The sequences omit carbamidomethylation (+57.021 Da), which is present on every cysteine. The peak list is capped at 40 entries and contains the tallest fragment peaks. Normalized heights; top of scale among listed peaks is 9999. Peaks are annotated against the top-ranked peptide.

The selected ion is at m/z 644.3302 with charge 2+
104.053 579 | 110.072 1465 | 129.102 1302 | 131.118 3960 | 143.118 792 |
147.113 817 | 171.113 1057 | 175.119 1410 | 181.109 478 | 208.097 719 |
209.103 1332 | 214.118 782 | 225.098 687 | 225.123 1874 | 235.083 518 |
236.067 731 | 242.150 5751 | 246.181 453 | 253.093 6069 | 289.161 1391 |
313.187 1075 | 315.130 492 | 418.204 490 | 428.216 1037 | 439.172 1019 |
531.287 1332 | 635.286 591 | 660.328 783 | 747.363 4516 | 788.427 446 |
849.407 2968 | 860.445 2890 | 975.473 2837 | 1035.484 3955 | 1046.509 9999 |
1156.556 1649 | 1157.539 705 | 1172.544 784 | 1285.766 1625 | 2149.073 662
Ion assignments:
- y1, 175.119
- y2, 289.161
- y3, 418.204
- y4, 531.287
- y5, 660.328
- y6, 747.363
- y7, 860.445
- y8, 975.473
- y9, 1046.509
- b2, 242.150
- b3, 313.187
- b4, 428.216
- y10-18, 1156.556
- y10-17, 1157.539
- b2-17, 225.123
- int QAD, 315.130
Interpretation: LQADISELENR, very strong, 99%
Modifications: none | Formula: C53H90N16O21 | Precursor mass error: -0.6 ppm | Explained intensity: 53% | Bond coverage: 9 of 10 | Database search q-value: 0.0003 | Taxon: Nematostella vectensis | Precursor neutral mass: 1286.646 Da | Order not shown by the fragments: L1-Q2

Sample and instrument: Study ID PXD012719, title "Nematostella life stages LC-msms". The sample comes from Nematostella vectensis. Protease for the digest: trypsin. Instrument | Q Exactive. Fragment peaks have been charge-reduced to 1+ wherever their charge could be determined.